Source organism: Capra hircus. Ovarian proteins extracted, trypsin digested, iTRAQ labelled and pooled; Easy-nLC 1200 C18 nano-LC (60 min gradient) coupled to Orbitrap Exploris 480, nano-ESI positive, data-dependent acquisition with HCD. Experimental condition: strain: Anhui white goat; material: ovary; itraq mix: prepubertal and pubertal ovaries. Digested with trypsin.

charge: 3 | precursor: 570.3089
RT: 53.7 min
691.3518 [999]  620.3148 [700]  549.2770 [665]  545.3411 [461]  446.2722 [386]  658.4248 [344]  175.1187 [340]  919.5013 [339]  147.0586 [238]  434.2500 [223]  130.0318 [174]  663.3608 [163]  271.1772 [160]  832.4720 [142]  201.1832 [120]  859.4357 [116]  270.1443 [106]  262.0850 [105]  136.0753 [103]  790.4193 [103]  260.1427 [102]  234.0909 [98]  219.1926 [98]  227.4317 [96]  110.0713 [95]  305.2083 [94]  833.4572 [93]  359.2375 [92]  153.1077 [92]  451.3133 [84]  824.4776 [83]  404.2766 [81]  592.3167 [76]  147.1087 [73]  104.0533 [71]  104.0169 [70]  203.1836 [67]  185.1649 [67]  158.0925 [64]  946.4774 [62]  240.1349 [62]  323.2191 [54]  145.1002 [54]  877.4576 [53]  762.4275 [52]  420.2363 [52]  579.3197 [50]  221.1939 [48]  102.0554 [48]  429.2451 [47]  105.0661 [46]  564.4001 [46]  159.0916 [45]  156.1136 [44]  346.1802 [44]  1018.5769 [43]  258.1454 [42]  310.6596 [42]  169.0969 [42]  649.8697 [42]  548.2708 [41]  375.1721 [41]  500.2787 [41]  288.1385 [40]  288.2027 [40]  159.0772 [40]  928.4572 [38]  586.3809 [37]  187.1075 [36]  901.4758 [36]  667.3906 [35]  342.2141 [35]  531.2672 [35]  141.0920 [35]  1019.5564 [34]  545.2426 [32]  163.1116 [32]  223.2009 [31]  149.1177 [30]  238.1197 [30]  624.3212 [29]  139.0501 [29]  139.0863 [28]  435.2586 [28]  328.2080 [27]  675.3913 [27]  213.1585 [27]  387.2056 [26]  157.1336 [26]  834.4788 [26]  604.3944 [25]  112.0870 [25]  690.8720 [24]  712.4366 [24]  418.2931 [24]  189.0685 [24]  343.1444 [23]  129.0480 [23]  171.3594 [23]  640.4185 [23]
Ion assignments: y1 (175.1187); y2 (288.2027); y3 (359.2375); y4 (446.2722); y5 (545.3411); y6 (658.4248); y7 (832.4720); y8 (919.5013); y9 (1018.5769); b1 (434.2500); b2 (549.2770); b3 (620.3148); b4 (691.3518); b5 (790.4193); b6 (877.4576); y1-NH3 (158.0925); y2-NH3 (271.1772); y3-NH3 (342.2141); y4-NH3 (429.2451); y6-H2O (640.4185); y8-H2O (901.4758); b2-H2O (531.2672); b6-H2O (859.4357); a3 (592.3167); a4 (663.3608); a5 (762.4275); internal-SA (159.0772); internal-VS-H2O (169.0969); internal-LV-CO (185.1649); internal-VS (187.1075); internal-LV (213.1585); internal-SC[Propionamide]-CO (234.0909); internal-AVS-H2O (240.1349); internal-AVS (258.1454); internal-C[Propionamide]L-CO (260.1427); internal-SC[Propionamide] (262.0850); internal-C[Propionamide]L (288.1385); internal-SC[Propionamide]L (375.1721); internal-C[Propionamide]LV (387.2056); imm. E (102.0554); imm. R-NH3 (112.0870)
Ranked matches:
  [iTRAQ8plex]-EDAAVSC[Propionamide]LVSALR | 0.90
PTMs: an iTRAQ 8-plex tag on the N-terminus and propionamide on C7
Theoretical neutral mass: 1707.9132 Da
Precursor mass error: -4.9 ppm
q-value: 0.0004
From protein: FAS-associated death domain protein (FADD, A0A452DW12)
Organism: Capra hircus
Order taken from the database: none